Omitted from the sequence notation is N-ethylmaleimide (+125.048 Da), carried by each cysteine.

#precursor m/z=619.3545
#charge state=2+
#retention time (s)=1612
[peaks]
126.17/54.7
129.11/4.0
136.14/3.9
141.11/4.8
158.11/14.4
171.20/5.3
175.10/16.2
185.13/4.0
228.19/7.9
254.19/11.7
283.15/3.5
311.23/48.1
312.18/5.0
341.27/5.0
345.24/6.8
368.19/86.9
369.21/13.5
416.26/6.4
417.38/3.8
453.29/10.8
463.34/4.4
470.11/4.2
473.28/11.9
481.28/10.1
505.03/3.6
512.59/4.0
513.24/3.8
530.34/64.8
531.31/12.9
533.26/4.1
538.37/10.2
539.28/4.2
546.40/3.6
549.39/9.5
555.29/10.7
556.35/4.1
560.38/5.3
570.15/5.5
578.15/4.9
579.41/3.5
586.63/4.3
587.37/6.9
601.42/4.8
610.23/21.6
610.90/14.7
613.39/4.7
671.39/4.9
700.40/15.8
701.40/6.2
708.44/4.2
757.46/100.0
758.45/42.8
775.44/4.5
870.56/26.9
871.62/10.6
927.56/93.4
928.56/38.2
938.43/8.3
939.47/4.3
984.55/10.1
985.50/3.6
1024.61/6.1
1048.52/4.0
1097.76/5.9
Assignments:
757.46,y6
927.56,y8
368.19,b5
530.34,y4
311.23,b4
758.45,y6 13C
928.56,y8 13C
870.56,y7
610.23,parent-H2O++
175.10,y1
158.11,y1-NH3
369.21,b5 13C
531.31,y4 13C
254.19,b3
453.29,a6
871.62,y7 13C
481.28,b6
984.55,y9
601.42,y5
463.34,b6-H2O
708.44,b8
513.24,y4-NH3
985.50,y9 13C
283.15,a4
Putative IDs: {"(-17.03)-QAAGGLRAELLR": "99%"}
Modifications: cyclisation to pyroglutamate on the N-terminus
Chemical formula: C53H92N18O16
Calculated monoisotopic mass: 1236.6939 Da
Intensity explained: 69%
Bond coverage: 7 of 11
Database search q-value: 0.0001
Source protein: Nuclear mitotic apparatus protein 1 (NUMA1, Q14980)
Residues: 1390-1401
Taxon: Homo sapiens
Neutral mass: 1236.694 Da
Order taken from the database: Q1-A3, E9-L11

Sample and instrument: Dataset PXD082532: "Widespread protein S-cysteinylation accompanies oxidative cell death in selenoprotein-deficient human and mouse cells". Species in the dataset: Homo sapiens and Mus musculus. Experimental condition: extract: in-gel tryptic digest. The protein sample was treated with trypsin for digestion. Instrument: Orbitrap Fusion Lumos (fragmentation by HCD). Expect fragment mass errors of up to 0.5 m/z.